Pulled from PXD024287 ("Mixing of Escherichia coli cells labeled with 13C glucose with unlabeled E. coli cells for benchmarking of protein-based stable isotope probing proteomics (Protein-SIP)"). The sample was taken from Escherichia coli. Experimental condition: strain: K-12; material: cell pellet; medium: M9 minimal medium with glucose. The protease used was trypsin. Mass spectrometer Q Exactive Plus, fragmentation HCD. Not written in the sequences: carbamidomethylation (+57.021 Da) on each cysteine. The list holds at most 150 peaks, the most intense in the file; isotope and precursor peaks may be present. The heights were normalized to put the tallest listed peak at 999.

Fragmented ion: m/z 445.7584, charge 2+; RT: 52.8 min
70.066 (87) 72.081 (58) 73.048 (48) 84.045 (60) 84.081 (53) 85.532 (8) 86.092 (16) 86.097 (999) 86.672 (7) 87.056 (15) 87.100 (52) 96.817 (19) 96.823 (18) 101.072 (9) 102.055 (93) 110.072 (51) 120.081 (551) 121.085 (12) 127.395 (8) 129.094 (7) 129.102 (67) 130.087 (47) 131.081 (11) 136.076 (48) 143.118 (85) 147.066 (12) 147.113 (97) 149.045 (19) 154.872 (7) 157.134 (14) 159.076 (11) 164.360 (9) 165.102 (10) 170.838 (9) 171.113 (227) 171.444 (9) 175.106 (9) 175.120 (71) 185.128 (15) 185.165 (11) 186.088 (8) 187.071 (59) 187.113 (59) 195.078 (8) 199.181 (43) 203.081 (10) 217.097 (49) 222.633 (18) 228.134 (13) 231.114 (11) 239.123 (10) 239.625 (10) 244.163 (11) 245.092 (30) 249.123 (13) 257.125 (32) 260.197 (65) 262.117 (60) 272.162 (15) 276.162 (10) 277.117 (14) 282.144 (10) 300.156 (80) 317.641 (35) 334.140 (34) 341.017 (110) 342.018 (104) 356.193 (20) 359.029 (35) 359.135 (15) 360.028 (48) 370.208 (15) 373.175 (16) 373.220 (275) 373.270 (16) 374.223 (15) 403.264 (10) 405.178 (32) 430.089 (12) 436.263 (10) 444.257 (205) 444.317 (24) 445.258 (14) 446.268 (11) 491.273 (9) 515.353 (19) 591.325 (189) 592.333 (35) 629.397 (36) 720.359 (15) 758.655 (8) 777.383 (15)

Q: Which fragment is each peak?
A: 147.113: y_1 +K, 260.197: y_2 +I, 515.353: y_5 +AAI, 629.397: y_6 +N, 262.117: b_2 +FN, 129.102: y_1-H2O, 130.087: y_1-NH3, 245.092: b_2-NH3, 359.135: b_3-NH3, 157.134: internal AI-CO, 185.128: internal AI, 186.088: internal NA, 257.125: internal NAA, 370.208: internal NAAI, 84.081: Imm-K-NH3, 86.097: Imm-L/I, 87.056: Imm-N, 120.081: Imm-F, 87.100: Imm-L/I 13C, 121.085: Imm-F 13C

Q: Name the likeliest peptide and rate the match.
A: FNNAAIIK
Probability correct: 0.95